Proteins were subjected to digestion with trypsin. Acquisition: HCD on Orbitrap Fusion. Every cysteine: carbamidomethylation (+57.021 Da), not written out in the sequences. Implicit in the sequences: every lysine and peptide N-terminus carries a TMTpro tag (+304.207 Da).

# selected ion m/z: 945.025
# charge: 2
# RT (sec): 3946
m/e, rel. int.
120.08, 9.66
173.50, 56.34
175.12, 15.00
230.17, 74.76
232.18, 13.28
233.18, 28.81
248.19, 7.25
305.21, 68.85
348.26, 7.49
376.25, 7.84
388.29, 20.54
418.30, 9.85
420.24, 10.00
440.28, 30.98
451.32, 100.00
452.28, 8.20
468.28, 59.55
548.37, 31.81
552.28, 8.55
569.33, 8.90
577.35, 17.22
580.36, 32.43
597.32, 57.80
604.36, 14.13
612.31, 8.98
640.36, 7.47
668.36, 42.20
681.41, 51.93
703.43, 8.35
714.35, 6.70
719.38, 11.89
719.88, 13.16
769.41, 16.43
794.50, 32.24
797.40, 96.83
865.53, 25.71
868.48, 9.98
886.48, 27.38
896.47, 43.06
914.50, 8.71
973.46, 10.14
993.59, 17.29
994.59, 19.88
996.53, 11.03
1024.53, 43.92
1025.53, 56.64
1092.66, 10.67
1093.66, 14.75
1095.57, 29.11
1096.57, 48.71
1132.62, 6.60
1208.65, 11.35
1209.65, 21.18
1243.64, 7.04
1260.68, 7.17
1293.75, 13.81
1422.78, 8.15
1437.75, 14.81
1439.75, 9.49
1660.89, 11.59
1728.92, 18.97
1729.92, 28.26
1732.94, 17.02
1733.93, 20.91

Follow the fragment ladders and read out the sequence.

Converting the precursor at m/z 945.025 (2+) to neutral mass gives 1888.035 Da.

The y series goes from the C-terminus, and its starting value is water plus a proton (19.018):
y1 451.32: +432.30 = K(+304.21)
y2 580.36: +129.04 = E
y3 681.41: +101.05 = T
y4 794.50: +113.09 = L/I
y5 865.53: +71.03 = A
y6 993.59: +128.06 = Q
y7 1092.66: +99.07 = V
The gap from the last y ion to the whole peptide (MH+) is 796.38, which corresponds to a gap, left open

b series from the N-terminal end, starting value H+ (1.007):
b1 468.28: +467.27 = Y with the terminal +304.21
b2 597.32: +129.04 = E
b3 668.36: +71.04 = A
b4 797.40: +129.04 = E
b5 896.47: +99.07 = V
b6 1024.53: +128.06 = Q
b7 1095.57: +71.04 = A
b8 1208.65: +113.08 = L/I
From the end of the b ladder to the whole peptide (MH+, less water): 662.38 = a gap, left open

The match is YEAEVQALTEK (calculated mass 1888.044 Da). The steps do not tell L from I, so the letters chosen there are not shown by the ladders.

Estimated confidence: near certain, 99%
Peak labels: 451.32 -> y1 | 580.36 -> y2 | 681.41 -> y3 | 794.50 -> y4 | 865.53 -> y5 | 993.59 -> y6 | 1092.66 -> y7 | 468.28 -> b1 | 597.32 -> b2 | 668.36 -> b3 | 797.40 -> b4 | 896.47 -> b5 | 1024.53 -> b6 | 1095.57 -> b7 | 1208.65 -> b8 | 440.28 -> a1 | 569.33 -> a2 | 640.36 -> a3 | 769.41 -> a4 | 868.48 -> a5 | 996.53 -> a6 | 305.21 -> cleaved tag | 994.59 -> y6 iso1